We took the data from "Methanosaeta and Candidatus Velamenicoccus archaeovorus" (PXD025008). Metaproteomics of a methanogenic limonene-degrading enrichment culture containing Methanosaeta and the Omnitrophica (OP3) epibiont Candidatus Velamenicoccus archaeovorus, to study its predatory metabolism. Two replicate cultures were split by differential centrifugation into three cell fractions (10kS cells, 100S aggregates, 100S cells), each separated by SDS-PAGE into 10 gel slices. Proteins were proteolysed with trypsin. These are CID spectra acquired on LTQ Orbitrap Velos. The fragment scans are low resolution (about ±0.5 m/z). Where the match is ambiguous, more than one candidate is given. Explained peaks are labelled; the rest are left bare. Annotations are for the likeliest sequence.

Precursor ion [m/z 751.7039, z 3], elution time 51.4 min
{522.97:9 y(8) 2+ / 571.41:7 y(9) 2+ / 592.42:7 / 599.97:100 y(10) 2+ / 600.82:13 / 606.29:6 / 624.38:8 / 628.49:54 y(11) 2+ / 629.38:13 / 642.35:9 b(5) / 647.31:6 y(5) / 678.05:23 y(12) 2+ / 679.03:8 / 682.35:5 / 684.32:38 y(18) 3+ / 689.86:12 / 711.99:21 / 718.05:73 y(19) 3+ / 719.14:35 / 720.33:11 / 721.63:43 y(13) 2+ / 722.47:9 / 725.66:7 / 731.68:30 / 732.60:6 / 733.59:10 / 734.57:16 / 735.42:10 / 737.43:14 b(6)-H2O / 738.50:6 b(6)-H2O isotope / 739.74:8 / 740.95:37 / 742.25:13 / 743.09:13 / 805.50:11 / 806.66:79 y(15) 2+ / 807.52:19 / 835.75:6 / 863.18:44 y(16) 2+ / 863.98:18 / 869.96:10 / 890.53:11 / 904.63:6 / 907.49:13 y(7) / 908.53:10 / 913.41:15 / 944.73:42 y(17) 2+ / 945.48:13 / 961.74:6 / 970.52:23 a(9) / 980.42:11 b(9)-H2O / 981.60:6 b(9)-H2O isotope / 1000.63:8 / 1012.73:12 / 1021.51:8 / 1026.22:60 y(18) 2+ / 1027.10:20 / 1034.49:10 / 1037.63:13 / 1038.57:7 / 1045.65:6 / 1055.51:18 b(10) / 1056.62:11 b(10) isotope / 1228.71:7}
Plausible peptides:
  TTYYLLGSVGGPHPYPEM[+15.9949]VR [near certain]
PTMs: oxidation on M18; Molecular formula: C103H153N25O30S; Calculated monoisotopic mass: 2252.0936 Da; Error: -1.6 ppm; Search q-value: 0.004; Precursor neutral mass: 2252.090 Da; Order not shown by the fragments: L6-G7, P14-Y15, P16-R20